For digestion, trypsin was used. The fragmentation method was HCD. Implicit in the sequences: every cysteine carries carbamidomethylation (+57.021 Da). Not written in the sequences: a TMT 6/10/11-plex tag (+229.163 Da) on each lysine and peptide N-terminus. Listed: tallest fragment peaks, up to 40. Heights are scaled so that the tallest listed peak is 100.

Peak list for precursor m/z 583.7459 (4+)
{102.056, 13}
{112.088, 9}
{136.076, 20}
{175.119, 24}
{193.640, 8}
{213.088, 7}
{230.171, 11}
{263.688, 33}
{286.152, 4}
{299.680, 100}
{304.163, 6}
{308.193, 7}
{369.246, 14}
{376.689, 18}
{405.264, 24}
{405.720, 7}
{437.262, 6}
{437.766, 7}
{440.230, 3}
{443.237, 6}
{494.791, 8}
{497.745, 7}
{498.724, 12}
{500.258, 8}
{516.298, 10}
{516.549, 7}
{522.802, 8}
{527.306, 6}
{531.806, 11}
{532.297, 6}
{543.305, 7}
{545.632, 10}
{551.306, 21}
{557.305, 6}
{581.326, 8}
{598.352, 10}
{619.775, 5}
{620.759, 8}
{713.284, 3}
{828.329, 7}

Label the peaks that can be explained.
175.12 y1 +R; 304.16 y2 +E; 376.69 y5^2 +YER; 498.72 y7^2 +ED; 620.76 y9^2 +ED; 193.64 b1^2 +R; 598.35 b3 +PD; 299.68 b3^2; 405.72 b5^2 +PD; 286.15 y2-18; 443.24 y3-17; 581.33 b3-17; 440.23 b6-98^2; 497.75 b7-98^2; 619.78 b9-98^2; 213.09 int. PD; 102.06 imm. E; 112.09 imm. R-17; 136.08 imm. Y; 230.17 tag ion

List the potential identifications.
1) RPDPDS(ph)DEDEDYERER (confidence 99%)

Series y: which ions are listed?
y1, y2, y5, y7 and y9.

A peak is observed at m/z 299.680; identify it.
The identity of the m/z 299.680 peak is b3^2: the first 3 residues (RPD), charge 2+.

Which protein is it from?
Splicing factor 45 (Rbm17, Q8JZX4), residues 150 to 165.

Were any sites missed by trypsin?
1 missed, following R14.